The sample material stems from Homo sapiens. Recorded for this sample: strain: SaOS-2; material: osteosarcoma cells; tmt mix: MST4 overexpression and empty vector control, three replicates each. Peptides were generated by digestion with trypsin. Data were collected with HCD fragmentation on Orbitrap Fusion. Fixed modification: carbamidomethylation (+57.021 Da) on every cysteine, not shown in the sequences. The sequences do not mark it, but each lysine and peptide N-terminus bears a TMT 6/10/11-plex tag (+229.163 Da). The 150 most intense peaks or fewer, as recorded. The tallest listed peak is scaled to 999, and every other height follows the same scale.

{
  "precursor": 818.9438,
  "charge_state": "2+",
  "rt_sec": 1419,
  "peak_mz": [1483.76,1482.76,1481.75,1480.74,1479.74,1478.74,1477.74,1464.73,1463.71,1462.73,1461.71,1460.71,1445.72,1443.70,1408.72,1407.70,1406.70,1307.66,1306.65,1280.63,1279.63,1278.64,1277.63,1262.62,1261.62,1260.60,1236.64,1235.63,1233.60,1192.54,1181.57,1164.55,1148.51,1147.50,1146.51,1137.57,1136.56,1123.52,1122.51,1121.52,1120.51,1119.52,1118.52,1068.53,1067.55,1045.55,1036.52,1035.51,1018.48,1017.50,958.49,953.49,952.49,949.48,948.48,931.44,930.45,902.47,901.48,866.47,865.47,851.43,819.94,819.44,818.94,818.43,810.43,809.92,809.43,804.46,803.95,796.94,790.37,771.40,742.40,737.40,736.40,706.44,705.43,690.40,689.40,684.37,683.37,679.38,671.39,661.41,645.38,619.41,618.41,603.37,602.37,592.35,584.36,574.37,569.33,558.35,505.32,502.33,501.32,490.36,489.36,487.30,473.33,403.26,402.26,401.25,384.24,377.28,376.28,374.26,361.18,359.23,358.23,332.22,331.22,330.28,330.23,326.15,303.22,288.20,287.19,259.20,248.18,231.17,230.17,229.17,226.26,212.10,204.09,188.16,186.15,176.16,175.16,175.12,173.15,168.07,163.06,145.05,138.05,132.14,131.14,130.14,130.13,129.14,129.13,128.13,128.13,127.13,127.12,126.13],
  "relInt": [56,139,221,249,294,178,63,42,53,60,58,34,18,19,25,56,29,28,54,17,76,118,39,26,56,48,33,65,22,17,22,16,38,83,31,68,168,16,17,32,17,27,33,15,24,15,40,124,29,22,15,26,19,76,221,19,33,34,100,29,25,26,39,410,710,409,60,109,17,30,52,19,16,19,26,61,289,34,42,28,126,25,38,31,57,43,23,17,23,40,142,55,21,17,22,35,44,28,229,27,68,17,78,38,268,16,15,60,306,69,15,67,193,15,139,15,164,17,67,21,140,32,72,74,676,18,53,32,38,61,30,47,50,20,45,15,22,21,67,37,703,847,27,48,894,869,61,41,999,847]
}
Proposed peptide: TAVTSPDGSSEK - 99%
Modified residues: only the fixed ones
Monoisotopic mass: 1635.8721 Da
Error: +0.6 ppm
Explained intensity: 69%
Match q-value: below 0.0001
Protein: DmX-like protein 1 (DMXL1, Q9Y485)
Location: 204-215
Protein's organism: Homo sapiens
Annotated peaks:
m/z 126.13: reporter ion
m/z 127.12: reporter ion
m/z 127.13: reporter ion
m/z 128.13: reporter ion
m/z 128.13: reporter ion
m/z 129.13: reporter ion
m/z 129.14: reporter ion
m/z 130.13: reporter ion
m/z 130.14: reporter ion
m/z 131.14: reporter ion
m/z 132.14: reporter ion iso1
m/z 230.17: cleaved tag
m/z 231.17: cleaved tag iso1
m/z 303.22: a1
m/z 331.22: b1
m/z 332.22: b1 iso1
m/z 374.26: a2
m/z 376.28: y1
m/z 377.28: y1 iso1
m/z 384.24: b2-H2O
m/z 402.26: b2
m/z 403.26: b2 iso1
m/z 473.33: a3
m/z 487.30: y2-H2O
m/z 501.32: b3
m/z 502.33: b3 iso1
m/z 505.32: y2
m/z 574.37: a4
m/z 584.36: b4-H2O
m/z 592.35: y3
m/z 602.37: b4
m/z 603.37: b4 iso1
m/z 661.41: a5
m/z 671.39: b5-H2O
m/z 679.38: y4
m/z 689.40: b5
m/z 690.40: b5 iso1
m/z 736.40: y5
m/z 737.40: y5 iso1
m/z 818.94: precursor++
m/z 819.44: precursor++ iso1
m/z 819.94: precursor++ iso2
m/z 851.43: y6
m/z 901.48: b7
m/z 948.48: y7
m/z 949.48: y7 iso1
m/z 958.49: b8
m/z 1017.50: y8-H2O
m/z 1018.48: y8-NH3
m/z 1035.51: y8
m/z 1036.52: y8 iso1
m/z 1136.56: y9
m/z 1137.57: y9 iso1
m/z 1235.63: y10
m/z 1236.64: y10 iso1
m/z 1261.62: b11
m/z 1262.62: b11 iso1
m/z 1306.65: y11
m/z 1307.66: y11 iso1